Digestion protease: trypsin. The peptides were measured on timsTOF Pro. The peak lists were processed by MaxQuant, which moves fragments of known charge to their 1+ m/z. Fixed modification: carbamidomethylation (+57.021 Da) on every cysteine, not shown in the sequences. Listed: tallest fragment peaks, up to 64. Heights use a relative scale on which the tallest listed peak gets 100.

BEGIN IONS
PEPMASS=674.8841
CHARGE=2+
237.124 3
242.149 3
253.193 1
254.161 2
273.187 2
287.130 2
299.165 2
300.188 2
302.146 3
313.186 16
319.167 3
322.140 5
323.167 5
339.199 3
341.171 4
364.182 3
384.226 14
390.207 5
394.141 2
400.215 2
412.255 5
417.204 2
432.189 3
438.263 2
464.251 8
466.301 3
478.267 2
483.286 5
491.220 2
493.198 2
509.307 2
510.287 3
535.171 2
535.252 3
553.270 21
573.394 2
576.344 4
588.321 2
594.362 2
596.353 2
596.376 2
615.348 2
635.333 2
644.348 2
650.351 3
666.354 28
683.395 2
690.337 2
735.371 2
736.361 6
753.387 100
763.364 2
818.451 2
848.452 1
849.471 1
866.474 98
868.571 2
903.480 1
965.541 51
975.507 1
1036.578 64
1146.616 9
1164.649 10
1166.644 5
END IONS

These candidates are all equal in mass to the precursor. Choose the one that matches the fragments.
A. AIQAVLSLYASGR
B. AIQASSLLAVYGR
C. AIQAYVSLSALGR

A
Matched b and y fragment ions: 14 for A, 5 for B and 5 for C.

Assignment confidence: near certain
Peak identities: 242.149 internal IQ; 302.146 y3-NH3; 313.186 b3; 319.167 y3; 322.140 internal YAS; 384.226 b4; 390.207 y4; 412.255 internal IQAV; 483.286 b5; 510.287 y10-NH3 2+; 535.252 y5-H2O; 553.270 y5; 596.376 b6; 666.354 y6; 683.395 b7; 735.371 y7-H2O; 736.361 y7-NH3; 753.387 y7; 848.452 y8-H2O; 866.474 y8; 965.541 y9; 1036.578 y10; 1146.616 y11-H2O; 1164.649 y11